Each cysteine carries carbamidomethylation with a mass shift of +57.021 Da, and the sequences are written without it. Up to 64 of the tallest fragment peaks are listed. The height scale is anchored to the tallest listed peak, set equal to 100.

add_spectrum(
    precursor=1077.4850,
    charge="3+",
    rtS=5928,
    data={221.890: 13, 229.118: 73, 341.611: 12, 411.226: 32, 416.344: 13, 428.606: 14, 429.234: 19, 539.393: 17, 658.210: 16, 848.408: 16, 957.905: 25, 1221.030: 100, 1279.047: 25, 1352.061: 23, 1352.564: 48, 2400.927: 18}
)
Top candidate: VEVTVFDPNSLDPNRCESCYGAESEDIK, probability 60%
Precursor neutral mass: 3229.433 Da
Peak labels: 229.118 [b2], 411.226 [b4-H2O], 429.234 [b4], 848.408 [y8], 957.905 [y16 2+], 1221.030 [y21 2+], 1352.061 [y23 2+], 1352.564 [y23 2+ M+1]

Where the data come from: Source species: Mus musculus. Ten commonly used mouse syngeneic tumor models were characterised by proteomics, alongside genomics and transcriptomics, to compare them with human tumors for immuno-oncology model selection. Cells grown in vitro and tumors grown in immunocompetent strain-matched mice were split into membrane-enriched and soluble fractions. These runs are membrane fractions, one per model. The sample: strain: RENCA; tumor type: renal cancer; extract: membrane-enriched fraction. Digestion enzyme: trypsin. Instrument used: Q Exactive. Fragmentation used: HCD.